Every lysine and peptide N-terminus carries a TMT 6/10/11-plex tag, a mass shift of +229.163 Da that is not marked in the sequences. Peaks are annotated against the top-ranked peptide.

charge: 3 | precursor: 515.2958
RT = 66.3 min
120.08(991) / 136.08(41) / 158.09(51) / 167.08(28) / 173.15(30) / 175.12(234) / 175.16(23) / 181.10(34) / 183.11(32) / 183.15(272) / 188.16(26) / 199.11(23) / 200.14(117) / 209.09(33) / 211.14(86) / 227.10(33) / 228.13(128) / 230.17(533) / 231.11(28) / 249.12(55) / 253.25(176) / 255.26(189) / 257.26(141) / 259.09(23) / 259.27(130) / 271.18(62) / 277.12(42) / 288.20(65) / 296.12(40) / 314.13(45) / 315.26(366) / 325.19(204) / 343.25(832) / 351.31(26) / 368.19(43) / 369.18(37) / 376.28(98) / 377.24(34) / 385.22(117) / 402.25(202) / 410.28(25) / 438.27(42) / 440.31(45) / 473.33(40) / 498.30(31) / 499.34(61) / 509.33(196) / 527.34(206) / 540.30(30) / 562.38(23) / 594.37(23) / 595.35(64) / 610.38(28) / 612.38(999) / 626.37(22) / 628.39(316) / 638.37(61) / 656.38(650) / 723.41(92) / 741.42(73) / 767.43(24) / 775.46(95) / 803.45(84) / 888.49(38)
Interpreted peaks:
- 120.08: immonium F
- 158.09: y1-NH3
- 175.12: y1
- 183.15: int(PI-CO)
- 199.11: int(EP-CO)
- 200.14: int(IN-CO)
- 209.09: int(EP-H2O)
- 211.14: int(PI)
- 227.10: int(EP)
- 228.13: int(IN)
- 230.17: tag ion
- 249.12: int(EF-CO)
- 271.18: y2-NH3
- 277.12: int(EF)
- 288.20: y2
- 296.12: int(PSE-H2O)
- 314.13: int(PSE)
- 315.26: a1
- 325.19: int(PIN)
- 343.25: b1
- 385.22: y3-NH3
- 402.25: y3
- 438.27: int(PINL)
- 440.31: b2
- 498.30: y4-NH3
- 499.34: a3
- 509.33: b3-H2O
- 527.34: b3
- 595.35: y5-NH3
- 612.38: y5
- 628.39: a4
- 638.37: b4-H2O
- 656.38: b4
- 723.41: y6-H2O
- 741.42: y6
- 775.46: a5
- 803.45: b5
- 888.49: y7
Proposed peptide: LPSEFEPINLR, very high, 99%
Mods: only the fixed ones
Elemental formula: C68[13C]4H115N16[15N]O20
Monoisotopic mass: 1542.8609 Da
Precursor error: +3.0 ppm
Backbone bonds with an ion: 9 of 10
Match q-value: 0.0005

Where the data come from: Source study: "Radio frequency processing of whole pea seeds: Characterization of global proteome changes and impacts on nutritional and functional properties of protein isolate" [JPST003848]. Species: Lathyrus oleraceus subsp. oleraceus. Sample conditions: material: seed protein isolate. The digesting enzyme was trypsin. Acquisition was done on Q Exactive.